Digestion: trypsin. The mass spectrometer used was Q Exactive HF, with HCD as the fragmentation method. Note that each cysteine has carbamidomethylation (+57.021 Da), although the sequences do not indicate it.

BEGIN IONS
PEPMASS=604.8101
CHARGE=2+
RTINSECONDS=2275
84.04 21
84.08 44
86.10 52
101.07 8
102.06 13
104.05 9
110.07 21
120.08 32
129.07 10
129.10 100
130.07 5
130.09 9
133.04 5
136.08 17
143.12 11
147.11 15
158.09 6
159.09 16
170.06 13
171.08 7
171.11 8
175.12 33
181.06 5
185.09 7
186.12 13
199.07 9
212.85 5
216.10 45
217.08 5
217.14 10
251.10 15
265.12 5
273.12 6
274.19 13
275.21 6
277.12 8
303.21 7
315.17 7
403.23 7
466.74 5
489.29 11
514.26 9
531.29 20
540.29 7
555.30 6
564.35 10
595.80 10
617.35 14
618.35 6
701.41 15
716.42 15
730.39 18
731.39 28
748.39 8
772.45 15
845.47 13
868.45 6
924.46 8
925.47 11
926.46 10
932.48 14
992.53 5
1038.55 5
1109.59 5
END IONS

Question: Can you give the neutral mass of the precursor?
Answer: Neutral mass: 1207.606 Da; formula: (m/z − 1.00728) × 2.

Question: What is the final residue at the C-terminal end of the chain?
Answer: Arginine, symbol R.

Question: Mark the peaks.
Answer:
y1 175.12
y2 303.21
y3 489.29
y4 617.35
y5 716.42
y6 845.47
y7 992.53
y8++ 540.29
b2 217.08
y1-NH3 158.09
y8-H2O++ 531.29
b2-H2O 199.07
a1 102.06
precursor-H2O++ 595.80
immonium E-H2O 84.04
immonium K-NH3 84.08
immonium Q 101.07
immonium F 120.08
immonium W 159.09

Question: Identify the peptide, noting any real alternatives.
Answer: ESFEVQWKR (very likely, 90%)
Likely also present: DYCAHYLIR [z=2] - y4 564.35, y5 701.41, y6 772.45, y7 932.48